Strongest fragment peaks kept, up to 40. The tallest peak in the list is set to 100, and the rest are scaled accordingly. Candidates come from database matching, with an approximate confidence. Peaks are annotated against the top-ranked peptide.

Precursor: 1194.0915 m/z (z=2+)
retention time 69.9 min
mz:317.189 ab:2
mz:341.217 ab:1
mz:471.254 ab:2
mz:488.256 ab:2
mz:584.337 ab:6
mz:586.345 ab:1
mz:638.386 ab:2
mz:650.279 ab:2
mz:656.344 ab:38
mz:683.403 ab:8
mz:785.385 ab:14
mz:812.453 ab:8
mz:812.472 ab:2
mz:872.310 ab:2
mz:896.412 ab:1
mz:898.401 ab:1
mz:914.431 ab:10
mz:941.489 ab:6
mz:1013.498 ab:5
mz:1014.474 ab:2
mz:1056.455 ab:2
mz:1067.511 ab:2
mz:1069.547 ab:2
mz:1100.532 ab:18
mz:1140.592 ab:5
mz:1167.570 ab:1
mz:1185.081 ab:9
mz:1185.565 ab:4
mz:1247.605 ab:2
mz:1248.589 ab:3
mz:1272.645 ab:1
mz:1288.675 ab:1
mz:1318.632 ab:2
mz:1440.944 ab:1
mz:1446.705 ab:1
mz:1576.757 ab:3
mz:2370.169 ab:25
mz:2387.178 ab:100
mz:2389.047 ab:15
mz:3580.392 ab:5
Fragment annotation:
317.19,y3 +AAR
488.26,y5 +GN
656.34,y7 +PA
785.39,y8 +E
914.43,y9 +E
1013.50,y10 +V
1100.53,y11 +S
1247.61,y12 +F
1318.63,y13 +A
1446.71,y14 +Q
471.25,b5
584.34,b6 +I
683.40,b7 +V
812.45,b8 +E
941.49,b9 +E
1069.55,b10 +Q
1140.59,b11 +A
896.41,y9-H2O
1014.47,y19-NH3++
1185.08,precursor-H2O++
1185.57,precursor-NH3++
2387.18,precursor
341.22,QIV internal
Candidate sequences: {"AIASQIVEEQAFSVEEPAGNAAR": 0.99}
PTMs: none
Molecular formula: C102H163N29O37
Calculated monoisotopic mass: 2386.1765 Da
Backbone bonds with an ion: 14 of 22
Precursor neutral mass: 2386.168 Da
Order not fixed by the main ion series: A1-Q5, P17-A18, G19-N20, A21-R23

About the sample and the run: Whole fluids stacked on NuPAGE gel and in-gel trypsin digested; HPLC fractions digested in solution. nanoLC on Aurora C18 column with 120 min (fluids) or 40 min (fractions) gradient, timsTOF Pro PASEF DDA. The protease used was trypsin. The peptides were measured on timsTOF Pro.